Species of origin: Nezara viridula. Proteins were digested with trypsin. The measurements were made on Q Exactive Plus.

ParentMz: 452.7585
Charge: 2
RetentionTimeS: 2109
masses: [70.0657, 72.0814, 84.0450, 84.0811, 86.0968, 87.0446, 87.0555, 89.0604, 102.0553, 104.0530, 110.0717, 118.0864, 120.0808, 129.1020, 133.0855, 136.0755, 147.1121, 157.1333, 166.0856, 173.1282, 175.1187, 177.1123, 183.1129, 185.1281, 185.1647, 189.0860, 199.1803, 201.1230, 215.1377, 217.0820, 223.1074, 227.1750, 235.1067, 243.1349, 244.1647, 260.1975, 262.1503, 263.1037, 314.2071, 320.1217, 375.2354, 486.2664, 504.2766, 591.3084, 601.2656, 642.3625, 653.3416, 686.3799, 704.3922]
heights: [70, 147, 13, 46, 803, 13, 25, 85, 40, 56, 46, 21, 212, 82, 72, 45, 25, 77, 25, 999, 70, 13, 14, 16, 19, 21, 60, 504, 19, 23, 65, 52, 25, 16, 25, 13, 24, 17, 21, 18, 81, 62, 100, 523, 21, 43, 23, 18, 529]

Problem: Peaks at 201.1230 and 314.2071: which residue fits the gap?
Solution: The difference is 113.0841, which corresponds to leucine or isoleucine (L/I), residue mass 113.0841.

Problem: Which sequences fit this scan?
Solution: {"SLLSELSR": "99%"}

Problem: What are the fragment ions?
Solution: y1 175.1187; y2 262.1503; y3 375.2354; y4 504.2766; y5 591.3084; y6 704.3922; b2 201.1230; b3 314.2071; y4-H2O 486.2664; y6-H2O 686.3799; b2-H2O 183.1129; a2 173.1282; int(SE-CO) 189.0860; int(LL-CO) 199.1803; int(EL-CO) 215.1377; int(SE) 217.0820; int(LL) 227.1750; int(EL) 243.1349; immonium E-H2O 84.0450; immonium L/I 86.0968; immonium E 102.0553

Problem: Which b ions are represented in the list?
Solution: b2 and b3.

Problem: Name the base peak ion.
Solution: m/z 173.1282 is identified as a2, representing the first 2 residues (SL), charge 1+, minus CO.